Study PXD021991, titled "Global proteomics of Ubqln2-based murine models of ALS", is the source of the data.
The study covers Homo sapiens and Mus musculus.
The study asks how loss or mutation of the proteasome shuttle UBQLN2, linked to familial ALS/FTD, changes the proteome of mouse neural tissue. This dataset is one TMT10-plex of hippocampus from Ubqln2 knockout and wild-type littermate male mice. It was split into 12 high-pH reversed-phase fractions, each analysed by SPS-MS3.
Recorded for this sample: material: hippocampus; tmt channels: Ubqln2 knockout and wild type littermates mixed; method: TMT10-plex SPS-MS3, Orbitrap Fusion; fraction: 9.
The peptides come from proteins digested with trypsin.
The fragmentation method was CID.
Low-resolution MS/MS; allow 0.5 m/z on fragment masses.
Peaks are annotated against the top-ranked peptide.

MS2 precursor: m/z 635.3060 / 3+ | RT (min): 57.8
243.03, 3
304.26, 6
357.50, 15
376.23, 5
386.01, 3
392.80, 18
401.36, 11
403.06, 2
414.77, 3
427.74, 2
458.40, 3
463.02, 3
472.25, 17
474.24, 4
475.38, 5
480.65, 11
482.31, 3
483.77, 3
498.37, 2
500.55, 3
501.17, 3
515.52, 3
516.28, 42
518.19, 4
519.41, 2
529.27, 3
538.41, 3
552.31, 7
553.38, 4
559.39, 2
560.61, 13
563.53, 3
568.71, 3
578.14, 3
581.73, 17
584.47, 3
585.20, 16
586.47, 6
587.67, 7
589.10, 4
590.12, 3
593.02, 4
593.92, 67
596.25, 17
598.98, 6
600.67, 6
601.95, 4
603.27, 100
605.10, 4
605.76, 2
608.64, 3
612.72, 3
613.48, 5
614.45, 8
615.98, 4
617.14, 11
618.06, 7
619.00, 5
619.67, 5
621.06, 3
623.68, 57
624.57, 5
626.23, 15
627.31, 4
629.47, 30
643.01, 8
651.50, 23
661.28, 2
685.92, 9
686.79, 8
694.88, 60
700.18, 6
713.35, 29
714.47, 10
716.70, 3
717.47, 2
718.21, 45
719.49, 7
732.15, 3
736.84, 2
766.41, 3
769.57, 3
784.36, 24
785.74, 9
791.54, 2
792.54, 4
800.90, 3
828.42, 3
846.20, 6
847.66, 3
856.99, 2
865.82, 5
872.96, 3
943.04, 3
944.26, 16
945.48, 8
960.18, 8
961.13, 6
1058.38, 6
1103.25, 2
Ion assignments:
* 516.28 = y4
* 603.27 = y5 +S
* 718.21 = y6 +D
* 846.20 = y7 +Q
* 960.18 = y8 +N
* 480.65 = y8^2
* 560.61 = y9^2 +C[Carbamidomethyl]
* 596.25 = y10^2 +A
* 472.25 = b2 +[TMT6plex]-IE
* 713.35 = b4 +LQ
* 784.36 = b5 +A
* 392.80 = b5^2
* 944.26 = b6 +C[Carbamidomethyl]
* 1058.38 = b7 +N
* 593.92 = b8^2 +Q
* 694.88 = b10^2 +DS
* 685.92 = b10-18^2
* 585.20 = b3 or y5-18
* 651.50 = b9^2 or y11-18^2
* 629.47 = parent-18^3
* 714.47 = b4 M+1
* 961.13 = y8 M+1
Match: [TMT6plex]-IELQAC[Carbamidomethyl]NQDSPDER (confidence 0.99)
Formula: C74[13C]4H127N22[15N]O30S; Monoisotopic mass: 1902.8944 Da; Mass error: +0.9 ppm; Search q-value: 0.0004; Source protein: Insulin receptor (Insr, P15208); Protein positions: 810-823; Organism: Mus musculus; Neutral mass: 1902.896 Da; Stretches of unproven order: I1-E2, L3-Q4, P11-R14